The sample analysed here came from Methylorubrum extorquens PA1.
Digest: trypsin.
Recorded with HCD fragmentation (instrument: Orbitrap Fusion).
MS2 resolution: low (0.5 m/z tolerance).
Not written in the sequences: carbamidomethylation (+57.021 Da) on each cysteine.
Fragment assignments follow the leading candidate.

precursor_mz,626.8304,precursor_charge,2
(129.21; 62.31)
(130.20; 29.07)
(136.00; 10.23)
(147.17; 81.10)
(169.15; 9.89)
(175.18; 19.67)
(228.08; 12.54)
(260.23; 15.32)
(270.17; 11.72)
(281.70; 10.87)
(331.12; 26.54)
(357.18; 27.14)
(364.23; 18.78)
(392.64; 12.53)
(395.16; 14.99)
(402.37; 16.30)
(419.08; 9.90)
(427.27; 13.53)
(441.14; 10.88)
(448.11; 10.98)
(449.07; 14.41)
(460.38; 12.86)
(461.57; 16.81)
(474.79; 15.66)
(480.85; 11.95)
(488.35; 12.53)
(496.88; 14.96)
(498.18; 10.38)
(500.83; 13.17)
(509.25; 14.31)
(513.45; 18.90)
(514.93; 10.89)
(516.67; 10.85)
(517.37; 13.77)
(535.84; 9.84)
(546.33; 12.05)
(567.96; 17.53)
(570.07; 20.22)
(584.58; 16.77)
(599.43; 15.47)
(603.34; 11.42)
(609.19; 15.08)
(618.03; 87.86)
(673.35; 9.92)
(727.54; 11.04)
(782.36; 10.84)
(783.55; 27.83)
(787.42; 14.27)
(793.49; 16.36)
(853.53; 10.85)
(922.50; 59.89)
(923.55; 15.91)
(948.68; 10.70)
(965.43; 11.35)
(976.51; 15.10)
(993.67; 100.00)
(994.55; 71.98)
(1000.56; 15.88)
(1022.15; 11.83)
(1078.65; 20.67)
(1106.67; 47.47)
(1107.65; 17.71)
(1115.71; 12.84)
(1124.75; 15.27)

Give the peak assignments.
993.67 [b(9)], 618.03 [p-H2O++], 147.17 [y(1) or a(2)], 994.55 [b(9) isotope], 129.21 [y(1)-H2O], 922.50 [b(8)], 1106.67 [b(10)], 1078.65 [y(9)], 175.18 [b(2)], 1107.65 [b(10) isotope], 793.49 [b(7)], 923.55 [b(8) isotope], 260.23 [a(3) or y(2)], 976.51 [b(9)-NH3], 427.27 [b(4)-NH3], 460.38 [y(4)], 270.17 [b(3)-H2O]

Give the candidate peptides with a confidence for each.
SSLRGEYEALK
Conf.: almost certain, 99%
Next best: none

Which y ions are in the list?
y4 and y9.

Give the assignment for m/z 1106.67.
The identity of the m/z 1106.67 peak is b(10): the first 10 residues (SSLRGEYEAL), charge 1+.

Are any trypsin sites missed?
1: after R4.